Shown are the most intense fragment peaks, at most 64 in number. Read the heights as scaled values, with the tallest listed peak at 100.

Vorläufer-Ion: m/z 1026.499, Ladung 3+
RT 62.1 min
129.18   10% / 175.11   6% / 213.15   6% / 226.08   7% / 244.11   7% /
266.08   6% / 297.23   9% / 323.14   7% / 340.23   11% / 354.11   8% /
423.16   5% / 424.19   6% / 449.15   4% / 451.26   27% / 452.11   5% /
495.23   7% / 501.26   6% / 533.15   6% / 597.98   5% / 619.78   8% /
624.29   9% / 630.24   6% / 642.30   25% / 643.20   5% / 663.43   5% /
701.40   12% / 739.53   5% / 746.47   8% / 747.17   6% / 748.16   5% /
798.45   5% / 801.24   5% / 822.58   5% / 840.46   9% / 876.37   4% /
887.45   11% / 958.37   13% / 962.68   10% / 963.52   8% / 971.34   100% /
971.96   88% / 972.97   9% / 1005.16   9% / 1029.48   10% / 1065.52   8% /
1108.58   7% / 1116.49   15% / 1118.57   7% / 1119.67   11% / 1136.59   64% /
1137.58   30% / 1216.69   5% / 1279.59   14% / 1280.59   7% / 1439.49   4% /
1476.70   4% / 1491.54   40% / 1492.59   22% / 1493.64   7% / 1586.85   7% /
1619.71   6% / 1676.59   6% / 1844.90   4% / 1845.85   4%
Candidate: KQGQTVPTPGAAPPAGQPDYSAAWAEYYR, firm, 99%
Chemical formula: C139H201N37O43 | Calculated mass: 3076.4679 Da | Share of listed intensity explained: 65% | Bond coverage: 18 of 28 | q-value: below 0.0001 | Neutral mass: 3076.475 Da | Stretches of unproven order: K1-Q2, G3-V6, P9-A11, P14-A15, P18-D19, W24-A25
Fragment annotation:
129.18   10% <b2++> / 175.11   6% <y1> / 213.15   6% <?> / 226.08   7% <?> / 244.11   7% <?> /
266.08   6% <?> / 297.23   9% <b3-NH3> / 323.14   7% <?> / 340.23   11% <?> / 354.11   8% <?> /
423.16   5% <?> / 424.19   6% <b4-H2O> / 449.15   4% <?> / 451.26   27% <?> / 452.11   5% <?> /
495.23   7% <?> / 501.26   6% <y3> / 533.15   6% <?> / 597.98   5% <?> / 619.78   8% <?> /
624.29   9% <b6-H2O> / 630.24   6% <y4> / 642.30   25% <b6> / 643.20   5% <b6 iso1> / 663.43   5% <?> /
701.40   12% <y5 or b15++> / 739.53   5% <b7> / 746.47   8% <y12++> / 747.17   6% <?> / 748.16   5% <?> /
798.45   5% <?> / 801.24   5% <?> / 822.58   5% <b8-H2O> / 840.46   9% <b8> / 876.37   4% <?> /
887.45   11% <y6> / 958.37   13% <y7> / 962.68   10% <y17-H2O++> / 963.52   8% <?> / 971.34   100% <y17++> /
971.96   88% <?> / 972.97   9% <?> / 1005.16   9% <?> / 1029.48   10% <y8> / 1065.52   8% <b11> /
1108.58   7% <a12> / 1116.49   15% <y9> / 1118.57   7% <b12-H2O> / 1119.67   11% <y21++> / 1136.59   64% <b12> /
1137.58   30% <b12 iso1> / 1216.69   5% <b13-NH3> / 1279.59   14% <y10> / 1280.59   7% <y10 iso1> / 1439.49   4% <?> /
1476.70   4% <?> / 1491.54   40% <y12> / 1492.59   22% <y12 iso1> / 1493.64   7% <?> / 1586.85   7% <b17> /
1619.71   6% <y13> / 1676.59   6% <y14> / 1844.90   4% <y16> / 1845.85   4% <y16 iso1>

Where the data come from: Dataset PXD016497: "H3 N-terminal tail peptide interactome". The origin of the sample is Xenopus laevis. The sample: material: egg extract; extract: biotinylated H3.3 N-terminal tail peptide pull-down, streptavidin beads. Protease used: trypsin. Fragmentation: HCD; instrument: Orbitrap Fusion. Low-resolution MS/MS; allow 0.5 m/z on fragment masses.